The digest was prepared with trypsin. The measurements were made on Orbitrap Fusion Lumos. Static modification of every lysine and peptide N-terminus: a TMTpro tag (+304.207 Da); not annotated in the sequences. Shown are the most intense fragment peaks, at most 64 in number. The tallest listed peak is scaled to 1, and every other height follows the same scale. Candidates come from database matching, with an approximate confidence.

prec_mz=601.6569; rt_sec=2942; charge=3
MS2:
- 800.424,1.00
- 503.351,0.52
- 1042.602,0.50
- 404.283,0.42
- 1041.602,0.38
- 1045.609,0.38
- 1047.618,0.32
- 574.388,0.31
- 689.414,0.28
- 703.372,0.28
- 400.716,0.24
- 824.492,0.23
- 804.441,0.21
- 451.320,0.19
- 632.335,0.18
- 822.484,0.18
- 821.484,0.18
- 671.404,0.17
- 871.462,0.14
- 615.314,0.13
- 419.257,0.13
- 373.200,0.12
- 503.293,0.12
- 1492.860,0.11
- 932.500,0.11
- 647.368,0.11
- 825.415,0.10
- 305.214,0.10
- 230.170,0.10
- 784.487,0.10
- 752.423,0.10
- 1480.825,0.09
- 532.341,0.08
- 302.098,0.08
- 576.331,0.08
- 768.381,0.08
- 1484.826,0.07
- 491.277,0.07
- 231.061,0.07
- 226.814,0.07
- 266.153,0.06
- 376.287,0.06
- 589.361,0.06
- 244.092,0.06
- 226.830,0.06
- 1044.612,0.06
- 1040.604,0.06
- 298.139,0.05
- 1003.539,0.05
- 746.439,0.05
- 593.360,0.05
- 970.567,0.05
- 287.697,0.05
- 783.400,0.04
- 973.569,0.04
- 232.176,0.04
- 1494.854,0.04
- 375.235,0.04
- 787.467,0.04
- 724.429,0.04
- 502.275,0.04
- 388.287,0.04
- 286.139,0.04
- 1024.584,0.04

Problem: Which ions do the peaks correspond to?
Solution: 375.235 = y3 +SLR, 503.293 = y4 +Q, 632.335 = y5 +E, 703.372 = y6 +A, 800.424 = y7 +P, 400.716 = y7^2, 871.462 = y8 +A, 404.283 = b1 +V, 503.351 = b2 +V, 574.388 = b3 +A, 689.414 = b4 +D, 804.441 = b5 +D, 932.500 = b6 +Q, 1003.539 = b7 +A, 615.314 = y5-NH3, 783.400 = y7-NH3, 671.404 = b4-H2O, 376.287 = a1, 231.061 = internal DD, 244.092 = internal DQ, 286.139 = internal VAD, 298.139 = internal PAE, 302.098 = internal ADD, 305.214 = whole tag

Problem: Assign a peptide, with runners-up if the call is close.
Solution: VVADDQAPAEQSLR (99%)